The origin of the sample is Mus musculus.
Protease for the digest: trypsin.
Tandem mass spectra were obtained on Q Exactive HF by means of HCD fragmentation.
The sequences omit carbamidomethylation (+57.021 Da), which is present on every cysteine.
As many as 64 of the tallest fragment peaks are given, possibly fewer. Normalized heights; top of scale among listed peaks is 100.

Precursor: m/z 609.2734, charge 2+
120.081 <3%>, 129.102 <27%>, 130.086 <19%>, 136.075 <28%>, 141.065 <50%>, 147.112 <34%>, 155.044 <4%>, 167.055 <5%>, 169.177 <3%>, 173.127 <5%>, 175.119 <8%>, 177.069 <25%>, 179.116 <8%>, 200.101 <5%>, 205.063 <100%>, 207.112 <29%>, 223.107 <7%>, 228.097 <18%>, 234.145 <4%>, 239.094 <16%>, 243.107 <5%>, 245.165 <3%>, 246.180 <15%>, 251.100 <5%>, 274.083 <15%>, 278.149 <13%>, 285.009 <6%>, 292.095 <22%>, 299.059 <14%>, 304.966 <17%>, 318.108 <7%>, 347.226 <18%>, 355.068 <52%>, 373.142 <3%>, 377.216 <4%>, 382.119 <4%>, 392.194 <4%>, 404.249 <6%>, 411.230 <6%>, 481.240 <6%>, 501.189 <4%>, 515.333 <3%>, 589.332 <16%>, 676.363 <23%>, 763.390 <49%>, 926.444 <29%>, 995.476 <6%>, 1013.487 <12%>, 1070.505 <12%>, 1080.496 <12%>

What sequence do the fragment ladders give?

In neutral form, the 2+ precursor at m/z 609.2734 has a mass of 1216.532 Da.

From the C-terminus, the y series, with water plus one proton (19.018) as its origin:
y1 147.112: +128.094 = K
y2 246.180: +99.068 = V
y3 347.226: +101.046 = T
y5 589.332: +242.106 = perhaps N + Q (order unknown)
y6 676.363: +87.031 = S
y7 763.390: +87.027 = S
y8 926.444: +163.054 = Y
y9 1013.487: +87.043 = S
y10 1070.505: +57.018 = G
Remaining mass between the last y ion and MH+: 147.03 = M(+15.99)

Beginning at a proton (1.007), read the b ions from the N-terminus:
b2 205.063: +204.056 = perhaps G + M(+15.99) (order unknown)
b3 292.095: +87.032 = S

These singly charged ions give only part of the sequence: M[+15.9949]GSYSS(242.106 Da)TVK.

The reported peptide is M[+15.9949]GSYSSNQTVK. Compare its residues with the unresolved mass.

The gap of 242.106 is NQ, calculated 242.102.
Its calculated mass is 1216.539 Da, and the precursor gives 1216.532.

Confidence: 99%
Ions assigned:
| m/z | ion |
|---|---|
| 147.112 | y1 |
| 246.180 | y2 |
| 347.226 | y3 |
| 589.332 | y5 |
| 676.363 | y6 |
| 763.390 | y7 |
| 926.444 | y8 |
| 1013.487 | y9 |
| 1070.505 | y10 |
| 205.063 | b2 |
| 292.095 | b3 |
| 129.102 | y1-H2O |
| 130.086 | y1-NH3 |
| 995.476 | y9-H2O |
| 141.065 | b2-CH4SO |
| 228.097 | b3-CH4SO |
| 274.083 | b3-H2O |
| 177.069 | a2 |
| 223.107 | internal SY-CO |
| 243.107 | internal NQ |
| 251.100 | internal SY |
| 136.075 | immonium Y |